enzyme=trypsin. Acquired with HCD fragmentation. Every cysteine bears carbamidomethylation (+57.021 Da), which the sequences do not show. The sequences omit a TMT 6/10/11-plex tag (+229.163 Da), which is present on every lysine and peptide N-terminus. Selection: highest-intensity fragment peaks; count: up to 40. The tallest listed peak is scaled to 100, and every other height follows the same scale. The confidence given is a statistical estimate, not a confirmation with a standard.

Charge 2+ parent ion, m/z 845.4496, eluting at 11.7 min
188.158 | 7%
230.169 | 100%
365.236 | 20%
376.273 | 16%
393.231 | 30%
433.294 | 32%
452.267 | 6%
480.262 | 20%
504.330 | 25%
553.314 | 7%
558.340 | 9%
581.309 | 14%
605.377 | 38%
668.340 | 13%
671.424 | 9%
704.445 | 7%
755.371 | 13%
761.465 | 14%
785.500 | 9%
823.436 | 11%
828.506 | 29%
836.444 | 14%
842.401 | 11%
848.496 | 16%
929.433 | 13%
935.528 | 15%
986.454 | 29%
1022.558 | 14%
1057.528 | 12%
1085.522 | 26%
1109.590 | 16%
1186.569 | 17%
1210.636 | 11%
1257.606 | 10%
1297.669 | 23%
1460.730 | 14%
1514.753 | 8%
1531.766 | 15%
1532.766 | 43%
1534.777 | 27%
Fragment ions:
y1 +K	376.273
y2 +G	433.294
y3 +A	504.330
y4 +T	605.377
y5 +V	704.445
y6 +G	761.465
y7 +S	848.496
y8 +S	935.528
y9 +S	1022.558
y10 +S	1109.590
y11 +T	1210.636
y12 +S	1297.669
b1 +Y	393.231
b2 +S	480.262
b3 +T	581.309
b4 +S	668.340
b5 +S	755.371
b6 +S	842.401
b7 +S	929.433
b8 +G	986.454
b9 +V	1085.522
b10 +T	1186.569
b11 +A	1257.606
a1	365.236
a2	452.267
a3	553.314
a9	1057.528
precursor-H2O++	836.444
intact tag	230.169
Peptide candidates:
1. YSTSSSSGVTAGK (99%)
Modifications: only the fixed ones
Molecular formula: C66[13C]8H122N16[15N]2O26
Theoretical neutral mass: 1688.8987 Da
Matched intensity: 76%
Bond coverage: 12 of 12
Order not shown by the fragments: none